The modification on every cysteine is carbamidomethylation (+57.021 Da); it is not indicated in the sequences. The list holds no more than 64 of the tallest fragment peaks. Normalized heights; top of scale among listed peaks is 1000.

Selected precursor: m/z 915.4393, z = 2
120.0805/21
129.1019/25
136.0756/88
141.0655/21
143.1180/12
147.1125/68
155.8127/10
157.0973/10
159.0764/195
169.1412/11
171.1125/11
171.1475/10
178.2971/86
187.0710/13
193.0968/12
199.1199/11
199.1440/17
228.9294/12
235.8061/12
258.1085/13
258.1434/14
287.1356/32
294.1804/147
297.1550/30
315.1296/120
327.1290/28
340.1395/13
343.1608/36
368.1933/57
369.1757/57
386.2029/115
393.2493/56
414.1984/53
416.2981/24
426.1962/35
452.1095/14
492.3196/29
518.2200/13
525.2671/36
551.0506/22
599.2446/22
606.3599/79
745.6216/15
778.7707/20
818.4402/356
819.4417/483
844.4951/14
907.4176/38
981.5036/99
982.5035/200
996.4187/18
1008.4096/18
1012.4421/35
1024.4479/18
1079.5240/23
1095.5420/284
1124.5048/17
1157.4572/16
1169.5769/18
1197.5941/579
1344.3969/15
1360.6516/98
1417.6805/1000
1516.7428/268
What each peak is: immonium F (120.0805) | y1-H2O (129.1019) | immonium Y (136.0756) | int. AV-CO (143.1180) | y1 (147.1125) | int. VG (157.0973) | int. AV (171.1125) | int. VV-CO (171.1475) | int. VV (199.1440) | y2 (294.1804) | int. PDN (327.1290) | y3 (393.2493) | int. PDNV (426.1962) | y4 (492.3196) | int. PDNVV (525.2671) | y5 (606.3599) | y7 (818.4402) | y8 (981.5036) | b10 (1012.4421) | y9-NH3 (1079.5240) | y10 (1197.5941) | y11 (1360.6516) | y12 (1417.6805) | y13 (1516.7428)
Best match: GANAVGYTN(deam)YPDNVVFK
Probability correct: 0.40
Could also be: GAN(deam)AVGYTNYPDNVVFK - 0.05
The doubt is over which residue is modified.

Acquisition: The sample was obtained from Homo sapiens. Experimental condition: strain: Jurkat T cells with Raji B cells; material: cell lysate; extract: Strep-Tactin affinity purification of PD-1 complexes. The peptides come from proteins digested with trypsin. MS/MS acquired on Orbitrap Fusion Lumos. Multiply charged fragments may be listed at their singly charged m/z, since the data were charge-deconvoluted.